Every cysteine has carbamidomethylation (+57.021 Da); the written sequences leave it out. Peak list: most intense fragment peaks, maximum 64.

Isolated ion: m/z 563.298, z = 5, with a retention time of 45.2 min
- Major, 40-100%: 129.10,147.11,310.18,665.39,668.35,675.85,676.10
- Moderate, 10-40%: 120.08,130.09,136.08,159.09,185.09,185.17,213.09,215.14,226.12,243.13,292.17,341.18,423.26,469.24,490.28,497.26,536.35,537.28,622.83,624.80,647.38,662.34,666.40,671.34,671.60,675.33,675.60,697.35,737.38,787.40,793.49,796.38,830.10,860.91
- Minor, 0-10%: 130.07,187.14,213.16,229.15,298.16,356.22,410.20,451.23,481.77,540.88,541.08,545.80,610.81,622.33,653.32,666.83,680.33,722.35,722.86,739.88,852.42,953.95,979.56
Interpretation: IPDKQLDEREHTIEEWKELIYK
ID confidence: 0.85
Elemental formula: C127H198N32O40
Monoisotopic mass: 2811.4443 Da
Intensity explained: 51%
Backbone bonds with an ion: 8 of 21
Source protein: Mitogen-activated protein kinase 8 (MAPK8, P45983)
Location: 337-358
Measured neutral mass: 2811.454 Da
Stretches of unproven order: I1-D7, E8-E15
Marked peaks: 129.10 is y1-18 | 310.18 is y2 | 665.39 is y5 | 147.11 is y1 | 668.35 is y15(3+) | 159.09 is Imm-W | 697.35 is internal PDKQLD | 136.08 is Imm-Y | 130.09 is y1-17 | 490.28 is y7(2+) | 793.49 is y6 | 536.35 is y4 | 423.26 is y3 | 341.18 is internal PDK | 292.17 is y2-18 | 469.24 is internal PDKQ | 647.38 is y5-18 | 722.86 is b12-18(2+) | 610.81 is y9-17(2+) | 545.80 is y8-18(2+) | 481.77 is y7-17(2+) | 979.56 is y7 | 356.22 is internal ELI

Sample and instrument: The sample originates from Homo sapiens. Peptides were produced with trypsin as the protease. Fragmentation mode: HCD.